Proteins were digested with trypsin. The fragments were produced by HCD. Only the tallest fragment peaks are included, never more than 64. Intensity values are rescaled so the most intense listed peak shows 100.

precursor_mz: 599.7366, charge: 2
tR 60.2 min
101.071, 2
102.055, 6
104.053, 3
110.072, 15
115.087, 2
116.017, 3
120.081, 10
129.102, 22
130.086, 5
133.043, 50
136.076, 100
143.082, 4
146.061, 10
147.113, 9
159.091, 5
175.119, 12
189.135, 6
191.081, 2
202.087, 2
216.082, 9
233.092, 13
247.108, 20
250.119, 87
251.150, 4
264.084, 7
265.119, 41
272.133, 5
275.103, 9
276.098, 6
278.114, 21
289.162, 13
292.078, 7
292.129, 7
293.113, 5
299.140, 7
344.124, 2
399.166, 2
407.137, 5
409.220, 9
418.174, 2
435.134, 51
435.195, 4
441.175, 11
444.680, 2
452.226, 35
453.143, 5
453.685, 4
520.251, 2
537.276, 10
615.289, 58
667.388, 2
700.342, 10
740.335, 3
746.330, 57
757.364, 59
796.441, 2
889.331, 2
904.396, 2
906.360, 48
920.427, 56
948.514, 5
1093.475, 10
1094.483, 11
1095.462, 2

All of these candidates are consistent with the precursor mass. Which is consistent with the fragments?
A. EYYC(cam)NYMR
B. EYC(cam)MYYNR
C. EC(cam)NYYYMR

Candidate B: EYC(cam)MYYNR.

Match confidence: confident, 99%
Peak labels:
102.055 → a1
104.053 → imm M
133.043 → imm C(cam)
136.076 → imm Y
175.119 → y1
250.119 → int YN-CO
264.084 → int C(cam)M-CO
265.119 → a2
272.133 → y2-NH3
275.103 → b2-H2O
278.114 → int YN
289.162 → y2
292.078 → int C(cam)M
293.113 → b2
435.134 → b3-H2O
435.195 → y3-NH3
441.175 → int YYN
452.226 → y3
453.143 → b3
453.685 → y6^2
615.289 → y4
746.330 → y5
889.331 → y6-NH3
906.360 → y6